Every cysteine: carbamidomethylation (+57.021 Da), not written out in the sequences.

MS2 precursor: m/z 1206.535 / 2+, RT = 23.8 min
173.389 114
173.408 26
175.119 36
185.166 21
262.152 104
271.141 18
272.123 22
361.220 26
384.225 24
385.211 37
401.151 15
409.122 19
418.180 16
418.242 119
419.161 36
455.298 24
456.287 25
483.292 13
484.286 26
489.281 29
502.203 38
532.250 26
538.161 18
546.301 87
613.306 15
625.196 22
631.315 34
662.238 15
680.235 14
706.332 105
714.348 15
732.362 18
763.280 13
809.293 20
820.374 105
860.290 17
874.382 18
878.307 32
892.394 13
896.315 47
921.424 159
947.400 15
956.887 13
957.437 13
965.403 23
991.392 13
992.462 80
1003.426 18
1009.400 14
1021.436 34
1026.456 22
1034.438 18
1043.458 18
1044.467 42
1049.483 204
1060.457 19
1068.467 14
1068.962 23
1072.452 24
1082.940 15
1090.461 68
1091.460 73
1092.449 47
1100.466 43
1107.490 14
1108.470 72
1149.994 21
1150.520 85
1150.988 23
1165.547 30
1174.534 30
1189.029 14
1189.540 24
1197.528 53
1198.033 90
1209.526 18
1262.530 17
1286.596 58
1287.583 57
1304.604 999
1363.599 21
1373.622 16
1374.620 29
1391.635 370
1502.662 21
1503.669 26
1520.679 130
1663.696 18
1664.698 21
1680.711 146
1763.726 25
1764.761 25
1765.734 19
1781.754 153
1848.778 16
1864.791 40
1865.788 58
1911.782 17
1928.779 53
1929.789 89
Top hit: LVN(deam)GVM(ox)TCESPGTGATNCGAGVSR - fairly high
PTMs: deamidation on N3 and oxidation on M6 | Species: Ferrimicrobium acidiphilum | Precursor neutral mass: 2411.055 Da | Order not shown by the fragments: N3-G4, P11-G12
Marked peaks:
y1	175.119
a2	185.166
y2	262.152
int VN(deam)G	272.123
y3	361.220
b4	385.211
int M(ox)TC	409.122
y4	418.242
int N(deam)GVM(ox)	419.161
y5	489.281
int M(ox)TCE	538.161
y6	546.301
b6-H2O	613.306
b6	631.315
y7	706.332
b7-H2O	714.348
b7	732.362
y8	820.374
b8-H2O	874.382
b8	892.394
y9	921.424
b9-CH4SO	957.437
y10	992.462
b9-H2O	1003.426
b9	1021.436
y21-NH3²⁺	1034.438
b10-CH4SO	1044.467
y11	1049.483
y22-CH4SO²⁺	1068.467
y22-CH4SO²⁺ 13C	1068.962
b10-H2O	1090.461
b10-H2O 13C	1091.460
y22²⁺	1100.466
b10	1108.470
y23²⁺	1149.994
y12	1150.520
precursor-CH4SO²⁺	1174.534
y13-H2O	1189.540
precursor-H2O²⁺	1197.528
precursor-NH3²⁺	1198.033
y14-H2O	1286.596
y14-NH3	1287.583
y14	1304.604
b13	1363.599
y15-H2O	1373.622
y15-NH3	1374.620
y15	1391.635
y16-H2O	1502.662
y16-H2O 13C	1503.669
y16	1520.679
y17-NH3	1663.696
y17-NH3 13C	1664.698
y17	1680.711
y18	1781.754
y19-CH4SO	1864.791
y19-CH4SO 13C	1865.788
y19-NH3	1911.782
y19	1928.779
y19 13C	1929.789

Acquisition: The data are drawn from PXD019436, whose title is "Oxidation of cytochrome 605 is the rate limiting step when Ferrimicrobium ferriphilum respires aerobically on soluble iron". The sample derives from Ferrimicrobium acidiphilum DSM 19497. Sample conditions: run type: fraction series; strain: DSM 19497; material: cells; fraction: basic reverse phase fraction 09. The proteins underwent trypsin digestion. Acquired on Orbitrap Fusion with HCD.